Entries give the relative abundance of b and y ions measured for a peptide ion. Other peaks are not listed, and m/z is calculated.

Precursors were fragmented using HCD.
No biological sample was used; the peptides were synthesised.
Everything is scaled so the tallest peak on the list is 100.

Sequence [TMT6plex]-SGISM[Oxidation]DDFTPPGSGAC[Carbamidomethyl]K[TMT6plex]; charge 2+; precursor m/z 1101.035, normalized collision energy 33
317.202 9 b1
374.224 16 b2
376.276 15 y1
487.308 20 b3
501.766 6 y8++
536.306 13 y2
574.340 13 b4
607.344 5 y3
664.365 12 y4
721.375 1 b5
751.397 7 y5
808.418 15 y6
836.402 3 b6
905.471 31 y7
951.429 8 b7
1002.524 100 y8
1098.497 4 b8
1103.572 9 y9
1199.545 5 b9
1250.640 7 y10
1365.667 5 y11
1480.694 2 y12
1537.704 2 b13

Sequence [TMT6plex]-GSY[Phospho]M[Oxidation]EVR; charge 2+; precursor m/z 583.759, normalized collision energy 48
175.119 100 y1
274.187 48 y2
287.192 13 b1
374.224 23 b2
403.230 11 y3
617.253 28 b3

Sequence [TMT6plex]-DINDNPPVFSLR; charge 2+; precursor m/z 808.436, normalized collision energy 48
175.119 41 y1
288.203 8 y2
345.197 100 b1
375.235 6 y3
458.281 17 b2
522.303 6 y4
572.324 16 b3
621.372 1 y5
687.351 48 b4
718.425 6 y6
801.394 32 b5
815.477 17 y7
898.447 2 b6
929.520 12 y8
1271.674 2 y11